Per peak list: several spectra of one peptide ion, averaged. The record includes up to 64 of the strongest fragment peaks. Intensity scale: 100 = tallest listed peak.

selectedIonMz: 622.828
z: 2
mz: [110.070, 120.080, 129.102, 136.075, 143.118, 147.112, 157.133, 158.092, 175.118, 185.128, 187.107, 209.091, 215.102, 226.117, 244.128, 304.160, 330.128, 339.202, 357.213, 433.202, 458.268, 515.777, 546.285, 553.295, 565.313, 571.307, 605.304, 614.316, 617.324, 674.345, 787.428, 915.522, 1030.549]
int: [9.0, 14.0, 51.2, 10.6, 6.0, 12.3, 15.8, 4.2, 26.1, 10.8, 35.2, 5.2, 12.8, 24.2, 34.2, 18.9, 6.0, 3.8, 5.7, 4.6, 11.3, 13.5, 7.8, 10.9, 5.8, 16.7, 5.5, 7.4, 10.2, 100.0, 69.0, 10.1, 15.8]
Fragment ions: 157.133 is int AL-28 | 158.092 is y1-17 | 175.118 is y1 | 185.128 is int AL | 187.107 is a2 | 215.102 is b2 | 244.128 is int DK | 304.160 is y2 | 330.128 is b3 | 357.213 is int DKL | 433.202 is y3 | 458.268 is y8^2+ | 515.777 is y9^2+ | 546.285 is y4 | 553.295 is b5-18 | 565.313 is y10^2+ | 571.307 is b5 | 614.316 is precursor-17^2+ | 617.324 is y5 | 674.345 is y6 | 787.428 is y7 | 915.522 is y8 | 1030.549 is y9
Peptide: DVDKLGALEER, 99%
Source protein: Serine--tRNA ligase (serS, P0A8L1) | Position in protein: 26-36 | Residues the ladder does not order: none

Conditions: The sample derives from Escherichia coli. MS/MS fragmentation: HCD.